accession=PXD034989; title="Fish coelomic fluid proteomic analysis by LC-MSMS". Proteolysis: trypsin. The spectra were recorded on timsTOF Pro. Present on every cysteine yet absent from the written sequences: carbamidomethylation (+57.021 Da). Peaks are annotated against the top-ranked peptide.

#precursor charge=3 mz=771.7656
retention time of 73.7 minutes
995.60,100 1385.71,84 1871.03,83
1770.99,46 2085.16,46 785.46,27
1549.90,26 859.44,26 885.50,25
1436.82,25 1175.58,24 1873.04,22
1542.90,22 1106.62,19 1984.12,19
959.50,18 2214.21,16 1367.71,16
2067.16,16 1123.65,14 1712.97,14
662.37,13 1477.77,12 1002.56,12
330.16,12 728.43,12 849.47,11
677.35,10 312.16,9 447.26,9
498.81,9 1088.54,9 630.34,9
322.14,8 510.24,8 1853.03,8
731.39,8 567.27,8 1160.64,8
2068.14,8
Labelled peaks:
b3-H2O 312.16
int. TGY 322.14
b3 330.16
int. GYLI 447.26
y13++ 662.37
y7 728.43
y8 785.46
y17++ 885.50
y10 995.60
y11-NH3 1106.62
y11 1123.65
y14 1436.82
y15 1549.90
y16 1712.97
y18-H2O 1853.03
y18 1871.03
y19 1984.12
y20-H2O 2067.16
y20-NH3 2068.14
y20 2085.16
y21 2214.21
Top candidate: VETITGYLIEAQPLGGSRPAIK (confidence 0.99)
Mods: none; Matched intensity: 58%; Cleavages seen: 13 of 21; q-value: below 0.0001; Measured neutral mass: 2312.275 Da
Another precursor seems to contribute: GTPLSEVEENLDLK (2+), giving y6 731.39, y8 959.50, y9 1088.54, y10 1175.58, y12 1385.71